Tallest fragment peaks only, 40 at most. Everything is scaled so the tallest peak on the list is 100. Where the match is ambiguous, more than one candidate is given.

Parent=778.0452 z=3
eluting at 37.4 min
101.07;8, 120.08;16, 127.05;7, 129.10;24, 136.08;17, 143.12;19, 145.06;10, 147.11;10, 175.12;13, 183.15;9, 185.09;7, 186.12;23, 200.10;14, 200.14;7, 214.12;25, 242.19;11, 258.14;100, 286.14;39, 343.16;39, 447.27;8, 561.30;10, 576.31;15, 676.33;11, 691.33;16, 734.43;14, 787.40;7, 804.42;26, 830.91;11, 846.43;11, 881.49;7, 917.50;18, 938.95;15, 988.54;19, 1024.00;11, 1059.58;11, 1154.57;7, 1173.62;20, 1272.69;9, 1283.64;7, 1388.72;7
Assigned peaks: {"129.10": "y1-H2O", "145.06": "a1", "147.11": "y1", "186.12": "internal VN-CO", "214.12": "internal VN", "258.14": "a2", "286.14": "b2", "343.16": "b3", "447.27": "y4", "576.31": "y5", "691.33": "y6", "787.40": "y15++", "804.42": "y7", "830.91": "y16++", "917.50": "y8", "938.95": "y18++", "988.54": "y9", "1024.00": "y20++", "1059.58": "y10", "1173.62": "y11", "1272.69": "y12"}
Top candidate: (cam)-DLGLSESGEDVNAAILDESGRK, probability 60%; or D(cam)LGLSESGEDVNAAILDESGRK, probability 15%

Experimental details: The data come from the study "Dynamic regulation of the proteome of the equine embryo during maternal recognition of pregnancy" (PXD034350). Sample organism: Equus caballus. The study examines how the proteome and transcriptome of the equine embryo change during maternal recognition of pregnancy. Embryos were collected by uterine flushing from mares on days 10 to 13 after ovulation, and proteins were compared mainly between small (≤5 mm) and large (≥7 mm) embryos. Sample details: material: embryo (conceptus). Proteolytic enzyme: trypsin. The spectra come from Q Exactive HF, and fragmentation was by HCD.